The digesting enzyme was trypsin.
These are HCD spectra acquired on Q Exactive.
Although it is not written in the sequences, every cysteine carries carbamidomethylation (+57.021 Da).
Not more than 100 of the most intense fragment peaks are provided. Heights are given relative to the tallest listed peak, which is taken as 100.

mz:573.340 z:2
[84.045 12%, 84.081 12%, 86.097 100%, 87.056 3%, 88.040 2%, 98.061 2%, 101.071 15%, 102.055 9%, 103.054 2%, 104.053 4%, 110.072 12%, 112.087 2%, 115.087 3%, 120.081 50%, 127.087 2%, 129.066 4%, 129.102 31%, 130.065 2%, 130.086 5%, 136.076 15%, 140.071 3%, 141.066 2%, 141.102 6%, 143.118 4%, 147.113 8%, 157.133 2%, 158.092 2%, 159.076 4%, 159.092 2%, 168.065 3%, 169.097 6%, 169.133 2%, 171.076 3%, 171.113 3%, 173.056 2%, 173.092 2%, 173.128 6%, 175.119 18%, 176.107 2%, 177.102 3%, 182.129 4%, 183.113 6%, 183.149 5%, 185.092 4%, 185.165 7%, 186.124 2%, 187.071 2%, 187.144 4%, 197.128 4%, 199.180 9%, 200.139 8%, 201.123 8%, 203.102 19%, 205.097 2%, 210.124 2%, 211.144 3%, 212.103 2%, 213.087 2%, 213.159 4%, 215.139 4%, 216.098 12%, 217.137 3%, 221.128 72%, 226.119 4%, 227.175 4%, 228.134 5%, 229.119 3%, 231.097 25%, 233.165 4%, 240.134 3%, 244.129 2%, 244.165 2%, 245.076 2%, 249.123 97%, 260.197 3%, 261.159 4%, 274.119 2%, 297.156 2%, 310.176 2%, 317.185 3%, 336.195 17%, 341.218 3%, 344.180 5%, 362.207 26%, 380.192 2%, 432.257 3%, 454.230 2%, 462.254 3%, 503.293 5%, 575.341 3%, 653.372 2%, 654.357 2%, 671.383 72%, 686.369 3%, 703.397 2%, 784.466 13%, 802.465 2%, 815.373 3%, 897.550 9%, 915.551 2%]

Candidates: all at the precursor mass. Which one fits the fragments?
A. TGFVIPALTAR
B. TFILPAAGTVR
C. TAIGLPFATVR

(B)

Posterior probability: 0.99
Assignments:
- imm L/I, 86.097
- b2, 249.123
- y7, 671.383
- a2, 221.128
- imm F, 120.081
- b3, 362.207
- y1, 175.119
- y7++, 336.195
- AG-CO internal, 101.071
- y8, 784.466
- IL-CO internal, 199.180
- y9, 897.550
- TV internal, 201.123
- PA internal, 169.097
- TV-CO internal, 173.128
- TV-H2O internal, 183.113
- PA-CO internal, 141.102
- LP-CO internal, 183.149
- y5, 503.293
- AG internal, 129.066
- FI-CO internal, 233.165
- FI internal, 261.159
- GT internal, 159.076
- IL internal, 227.175
- PAA internal, 240.134
- LP internal, 211.144
- y4, 432.257
- y7-NH3, 654.357
- PAAG internal, 297.156
- y1-NH3, 158.092
- imm R-NH3, 112.087
- GT-H2O internal, 141.066
- y7-H2O, 653.372